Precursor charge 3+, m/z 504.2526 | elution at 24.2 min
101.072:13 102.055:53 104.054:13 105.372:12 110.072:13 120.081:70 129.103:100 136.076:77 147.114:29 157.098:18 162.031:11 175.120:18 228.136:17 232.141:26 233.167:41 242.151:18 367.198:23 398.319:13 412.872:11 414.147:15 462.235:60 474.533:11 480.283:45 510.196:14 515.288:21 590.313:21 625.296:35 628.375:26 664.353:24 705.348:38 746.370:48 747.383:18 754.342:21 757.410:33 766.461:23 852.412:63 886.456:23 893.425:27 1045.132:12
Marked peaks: 102.055 (Imm-E), 136.076 (Imm-Y), 175.120 (y1), 232.141 (y2), 462.235 (y4), 515.288 (b5), 625.296 (y5), 628.375 (b6), 754.342 (y6), 757.410 (b7), 886.456 (b8)
Potential peptides: {"KGISELEEYTEGR": "99%"}
Modifications: none
Monoisotopic mass: 1509.7311 Da
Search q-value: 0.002

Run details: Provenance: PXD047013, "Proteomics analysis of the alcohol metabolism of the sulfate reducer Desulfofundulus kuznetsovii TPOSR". Sample species: Desulfofundulus sp. TPOSR. Sample details: strain: TPOSR (DSM 110707); genome: GCF_011393055.1; material: cells; treatment: lactate (20 mM) as electron donor; time: mid-exponential phase. Enzymatic digestion was performed using trypsin. Instrument: Orbitrap Exploris 480 (fragmentation by HCD).